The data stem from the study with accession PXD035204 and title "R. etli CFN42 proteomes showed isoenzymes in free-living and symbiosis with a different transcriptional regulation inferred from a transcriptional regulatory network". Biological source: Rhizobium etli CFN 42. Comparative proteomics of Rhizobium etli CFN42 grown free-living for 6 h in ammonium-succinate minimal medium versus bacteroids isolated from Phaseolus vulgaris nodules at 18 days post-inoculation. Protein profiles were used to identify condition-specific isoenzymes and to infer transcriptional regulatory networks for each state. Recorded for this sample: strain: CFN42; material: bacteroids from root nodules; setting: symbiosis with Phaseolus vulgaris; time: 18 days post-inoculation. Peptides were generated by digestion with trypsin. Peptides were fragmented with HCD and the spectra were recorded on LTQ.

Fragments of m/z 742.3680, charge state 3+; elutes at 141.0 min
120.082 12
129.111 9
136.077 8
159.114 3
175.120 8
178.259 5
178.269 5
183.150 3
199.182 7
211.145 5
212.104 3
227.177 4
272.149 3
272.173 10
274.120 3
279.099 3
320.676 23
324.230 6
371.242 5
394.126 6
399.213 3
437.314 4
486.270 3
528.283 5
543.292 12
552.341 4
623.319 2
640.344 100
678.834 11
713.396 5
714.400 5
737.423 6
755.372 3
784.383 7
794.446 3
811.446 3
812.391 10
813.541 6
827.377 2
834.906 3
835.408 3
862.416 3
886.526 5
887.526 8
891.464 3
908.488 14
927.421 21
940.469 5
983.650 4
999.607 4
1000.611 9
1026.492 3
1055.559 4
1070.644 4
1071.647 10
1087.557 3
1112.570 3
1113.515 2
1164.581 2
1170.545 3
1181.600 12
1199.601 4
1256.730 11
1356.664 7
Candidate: LPLIDGQGNFGSVDGDPPAAER
Conf.: 99%
Modified residues: none | Molecular formula: C96H149N27O34 | Monoisotopic mass: 2224.0760 Da | Explained intensity: 60% | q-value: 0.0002 | Taxon: Rhizobium etli | Precursor neutral mass: 2224.082 Da | Order not fixed by the main ion series: L1-P2, G6-Q7, P18-E21
Assigned peaks: 120.082 -> Imm-F, 175.120 -> y(1), 183.150 -> a(2), 199.182 -> int LI-CO, 211.145 -> b(2), 227.177 -> int LI, 272.149 -> y(5)^2+, 320.676 -> y(6)^2+, 324.230 -> b(3), 437.314 -> b(4), 543.292 -> y(5), 552.341 -> b(5), 623.319 -> y(6)-NH3, 640.344 -> y(6), 737.423 -> b(7), 755.372 -> y(7), 794.446 -> b(8), 812.391 -> y(8), 891.464 -> b(9)-NH3, 908.488 -> b(9), 927.421 -> y(9), 1026.492 -> y(10), 1055.559 -> b(10), 1112.570 -> b(11), 1113.515 -> y(11), 1170.545 -> y(12), 1181.600 -> b(12)-H2O, 1199.601 -> b(12)